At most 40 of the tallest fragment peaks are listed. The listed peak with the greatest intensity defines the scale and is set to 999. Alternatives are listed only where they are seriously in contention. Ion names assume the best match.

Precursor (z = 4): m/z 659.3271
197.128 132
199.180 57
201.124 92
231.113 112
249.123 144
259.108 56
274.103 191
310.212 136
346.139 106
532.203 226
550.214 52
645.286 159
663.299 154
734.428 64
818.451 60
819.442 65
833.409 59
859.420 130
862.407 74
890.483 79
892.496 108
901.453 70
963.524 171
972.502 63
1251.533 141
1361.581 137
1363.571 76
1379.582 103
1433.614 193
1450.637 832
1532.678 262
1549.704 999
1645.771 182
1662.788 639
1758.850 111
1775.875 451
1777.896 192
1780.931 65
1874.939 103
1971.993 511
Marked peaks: internal-PV at 197.13; a2 at 249.12; b2-18 at 259.11; internal-SAD at 274.10; internal-IPV at 310.21; b3-18 at 346.14; b5-18 at 532.20; b5 at 550.21; b6-18 at 645.29; b6 at 663.30; b8 at 859.42; b9 at 972.50; y10 at 1251.53; y12-17 at 1433.61; y12 at 1450.64; y13-17 at 1532.68; y13 at 1549.70; y14-17 at 1645.77; y14 at 1662.79; y15-17 at 1758.85; y15 at 1775.88; y16 at 1874.94; y17 at 1971.99
Interpretation: EFSADIPVLIVAQNGHAAWC(cam)NH(cam)K
Estimated confidence: less likely, 20%
Other candidates: EFSADIPVLIVAQNGH(cam)AAWC(cam)NHK - less likely, 15%
Measured neutral mass: 2633.279 Da

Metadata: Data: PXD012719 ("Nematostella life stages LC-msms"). The sample originates from Nematostella vectensis. Digestion of the proteins employed trypsin. Acquired on Q Exactive. Peaks come from MaxQuant's processed lists, in which most multiply charged fragments are given as 1+.